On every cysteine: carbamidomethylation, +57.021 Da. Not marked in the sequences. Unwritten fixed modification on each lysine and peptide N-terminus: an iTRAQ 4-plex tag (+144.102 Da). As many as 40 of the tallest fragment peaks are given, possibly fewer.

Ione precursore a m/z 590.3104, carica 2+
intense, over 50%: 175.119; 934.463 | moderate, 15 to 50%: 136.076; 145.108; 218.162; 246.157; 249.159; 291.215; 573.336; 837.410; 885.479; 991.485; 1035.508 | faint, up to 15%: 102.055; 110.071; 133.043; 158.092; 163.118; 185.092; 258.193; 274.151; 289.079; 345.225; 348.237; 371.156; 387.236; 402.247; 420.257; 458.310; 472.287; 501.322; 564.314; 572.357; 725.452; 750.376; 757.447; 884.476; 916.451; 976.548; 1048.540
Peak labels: [(175.119, "y1 +R"), (564.314, "y4 +FLE"), (750.376, "y6 +GE"), (837.410, "y7 +S"), (934.463, "y8 +P"), (246.157, "b1 +T"), (158.092, "y1-17"), (274.151, "y4-17^2+"), (916.451, "y8-18"), (218.162, "a1"), (402.247, "a3"), (185.092, "int PS"), (371.156, "int PSGE"), (102.055, "immonium E"), (145.108, "tag ion")]
Proposed peptide: TPSGEFLER
Posterior probability: 0.99
Chemical formula: C49[13C]3H82N13[15N]O17
Calculated monoisotopic mass: 1178.6053 Da
Matched intensity: 49%
Precursor neutral mass: 1178.606 Da
Order taken from the database: G4-E5, F6-E8

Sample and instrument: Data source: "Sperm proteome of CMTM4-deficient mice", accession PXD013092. Organism: Mus musculus. Sample conditions: material: sperm; itraq mix: Cmtm4 knockout and wild type. Proteolysis: trypsin. The measurements were made on Q Exactive.